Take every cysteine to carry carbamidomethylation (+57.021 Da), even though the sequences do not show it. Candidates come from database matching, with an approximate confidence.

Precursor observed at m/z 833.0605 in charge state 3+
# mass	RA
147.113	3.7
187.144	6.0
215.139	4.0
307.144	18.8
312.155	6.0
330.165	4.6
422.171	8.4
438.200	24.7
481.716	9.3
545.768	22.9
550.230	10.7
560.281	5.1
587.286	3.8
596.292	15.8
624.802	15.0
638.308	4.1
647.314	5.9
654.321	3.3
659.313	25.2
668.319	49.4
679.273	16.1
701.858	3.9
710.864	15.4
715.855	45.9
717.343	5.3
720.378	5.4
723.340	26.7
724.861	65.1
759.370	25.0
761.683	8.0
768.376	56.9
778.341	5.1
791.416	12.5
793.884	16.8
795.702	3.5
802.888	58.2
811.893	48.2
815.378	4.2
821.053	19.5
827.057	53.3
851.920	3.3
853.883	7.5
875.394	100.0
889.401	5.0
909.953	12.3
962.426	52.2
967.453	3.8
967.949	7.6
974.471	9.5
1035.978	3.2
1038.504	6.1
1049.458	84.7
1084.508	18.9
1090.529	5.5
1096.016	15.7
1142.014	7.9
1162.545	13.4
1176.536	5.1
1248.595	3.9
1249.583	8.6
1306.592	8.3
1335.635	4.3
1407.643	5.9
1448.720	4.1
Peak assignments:
| m/z | ion |
|---|---|
| 147.113 | y(1) |
| 187.144 | a(2) |
| 215.139 | b(2) |
| 307.144 | y(2) |
| 312.155 | b(3)-H2O |
| 330.165 | b(3) |
| 422.171 | y(3) |
| 438.200 | y(7)++ |
| 481.716 | y(8)++ |
| 545.768 | b(10)++ |
| 550.230 | y(4) |
| 587.286 | b(11)-H2O++ |
| 596.292 | b(11)++ |
| 624.802 | b(12)++ |
| 659.313 | b(13)-H2O++ |
| 668.319 | b(13)++ |
| 679.273 | y(5) |
| 715.855 | b(14)-H2O++ |
| 720.378 | b(6) |
| 723.340 | y(20)+++ |
| 724.861 | b(14)++ |
| 759.370 | b(15)-H2O++ |
| 761.683 | y(21)+++ |
| 768.376 | b(15)++ |
| 778.341 | y(6) |
| 791.416 | b(7) |
| 802.888 | b(16)-H2O++ |
| 811.893 | b(16)++ |
| 827.057 | parent-H2O+++ |
| 853.883 | y(16)++ |
| 875.394 | y(7) |
| 889.401 | y(17)++ |
| 909.953 | b(18)++ |
| 962.426 | y(8) |
| 967.453 | y(18)++ |
| 967.949 | y(18)++ iso1 |
| 974.471 | b(19)++ |
| 1035.978 | y(19)++ |
| 1038.504 | b(20)++ |
| 1049.458 | y(9) |
| 1084.508 | y(20)++ |
| 1090.529 | b(10) |
| 1096.016 | b(21)++ |
| 1142.014 | y(21)++ |
| 1162.545 | y(10) |
| 1248.595 | b(12) |
| 1249.583 | y(11) |
| 1306.592 | y(12) |
| 1335.635 | b(13) |
| 1407.643 | y(13) |
| 1448.720 | b(14) |
Matches:
- LTDPHRAPSDTGSLSSPVEQDCK - 99%
Mods: only the fixed ones
Formula: C102H165N31O40S
Theoretical neutral mass: 2496.1551 Da
Precursor error: +1.8 ppm
Intensity explained: 92%
Bond coverage: 19 of 22
Neutral mass: 2496.160 Da

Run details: Sample conditions: run type: standard. Frag. method: HCD. The sample consists of synthetic peptides.